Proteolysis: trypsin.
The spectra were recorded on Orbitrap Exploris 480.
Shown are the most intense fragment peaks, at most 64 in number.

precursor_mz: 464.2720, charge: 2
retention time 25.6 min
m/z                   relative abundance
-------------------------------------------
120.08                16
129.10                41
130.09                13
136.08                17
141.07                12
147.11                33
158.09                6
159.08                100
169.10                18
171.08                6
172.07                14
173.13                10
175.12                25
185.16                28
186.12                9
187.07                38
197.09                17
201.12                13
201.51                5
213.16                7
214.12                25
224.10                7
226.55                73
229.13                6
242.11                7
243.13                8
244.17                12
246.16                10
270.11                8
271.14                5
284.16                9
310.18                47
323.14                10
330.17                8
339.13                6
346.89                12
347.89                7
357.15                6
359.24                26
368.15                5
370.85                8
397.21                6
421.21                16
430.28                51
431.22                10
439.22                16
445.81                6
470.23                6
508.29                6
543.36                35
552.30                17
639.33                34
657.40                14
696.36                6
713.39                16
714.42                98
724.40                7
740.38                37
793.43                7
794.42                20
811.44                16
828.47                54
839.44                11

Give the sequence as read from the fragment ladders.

The neutral mass is 926.529 Da for the 2+ precursor at m/z 464.2720.

y-ion ladder, read starting at the C-terminus, from H2O plus a proton (19.018):
y1 175.12: +156.10 = R
y2 246.16: +71.04 = A
y3 359.24: +113.08 = L/I
y4 430.28: +71.04 = A
y5 543.36: +113.08 = L/I
y6 657.40: +114.04 = N
y7 714.42: +57.02 = G
y8 828.47: +114.05 = N
From the end of the y ladder to the whole peptide (MH+): 99.07 = V

b ladder, read from the N-terminal end, beginning with a proton (1.007):
b2 214.12: +213.11 = maybe G + R, or N + V; order not shown
b3 271.14: +57.02 = G

The peptide matched here is VNGNLALAR; its mass is calculated as 926.530 Da. The masses do not tell L from I, so that choice is not read from the ladders.

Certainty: confident
Marked peaks: 158.09 (y1-NH3); 175.12 (y1); 186.12 (a2); 197.09 (b2-NH3); 214.12 (b2); 229.13 (y2-NH3); 246.16 (y2); 271.14 (b3); 359.24 (y3); 368.15 (b4-NH3); 430.28 (y4); 543.36 (y5); 657.40 (y6); 714.42 (y7); 811.44 (y8-NH3); 828.47 (y8)